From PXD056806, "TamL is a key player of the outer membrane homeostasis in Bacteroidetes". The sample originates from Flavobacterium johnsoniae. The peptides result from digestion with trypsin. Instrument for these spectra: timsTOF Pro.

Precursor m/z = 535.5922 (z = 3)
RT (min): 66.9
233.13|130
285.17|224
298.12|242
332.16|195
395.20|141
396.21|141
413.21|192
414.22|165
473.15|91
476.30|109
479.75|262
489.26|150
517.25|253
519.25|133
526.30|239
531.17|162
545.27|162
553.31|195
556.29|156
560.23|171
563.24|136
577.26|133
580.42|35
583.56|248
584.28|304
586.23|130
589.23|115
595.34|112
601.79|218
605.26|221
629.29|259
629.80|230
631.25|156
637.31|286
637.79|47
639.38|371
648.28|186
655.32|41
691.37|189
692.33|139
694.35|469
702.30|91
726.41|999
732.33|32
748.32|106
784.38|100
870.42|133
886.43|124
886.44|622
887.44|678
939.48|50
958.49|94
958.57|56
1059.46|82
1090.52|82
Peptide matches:
#1 AM(+15.99)LANMAC(+57.02)SLIEHK - 98%
Modifications: oxidation on M2 and carbamidomethylation on C8
Elemental formula: C66H113N19O21S3
Precursor mass error: +1.7 ppm
Explained intensity: 47%
Bonds covered: 9 of 13
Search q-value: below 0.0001
From protein: Large ribosomal subunit protein bL17 (rplQ, A5FN14)
Organism: Flavobacterium johnsoniae
Assignments: 413.21 is y3 | 526.30 is y4 | 639.38 is y5 | 726.41 is y6 | 886.44 is y7 | 601.79 is y10(2+) | 637.31 is y11(2+) | 332.16 is b3 | 517.25 is b5 | 648.28 is b6 | 395.20 is y3-18 | 939.48 is y8-18 | 584.28 is b6-64 | 631.25 is b6-17 | 655.32 is b7-64 | 702.30 is b7-17 | 887.44 is y7 M+1